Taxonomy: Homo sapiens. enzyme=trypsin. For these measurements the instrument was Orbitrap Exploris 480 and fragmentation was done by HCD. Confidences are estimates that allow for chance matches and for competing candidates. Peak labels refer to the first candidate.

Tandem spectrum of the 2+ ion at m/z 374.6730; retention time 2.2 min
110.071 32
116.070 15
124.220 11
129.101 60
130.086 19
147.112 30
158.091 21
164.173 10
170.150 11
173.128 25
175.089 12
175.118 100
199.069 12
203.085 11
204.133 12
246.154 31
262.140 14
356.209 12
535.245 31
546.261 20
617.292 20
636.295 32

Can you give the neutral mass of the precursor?
The neutral mass is 747.331 Da, from (m/z − 1.00728) × 2.

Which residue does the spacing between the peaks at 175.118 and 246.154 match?
They sit 71.036 apart, and that matches alanine (A) (residue mass 71.037).

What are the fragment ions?
158.09  y1-NH3
175.09  a2
175.12  y1
203.09  b2
246.15  y2
546.26  y5
617.29  y6

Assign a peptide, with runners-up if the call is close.
MANADAR 95%

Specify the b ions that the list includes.
b2.

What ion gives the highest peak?
At m/z 175.118: y1, corresponding to the last residue (R), charge 1+.

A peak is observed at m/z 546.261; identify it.
The identity of the m/z 546.261 peak is y5: the last 5 residues (NADAR), charge 1+.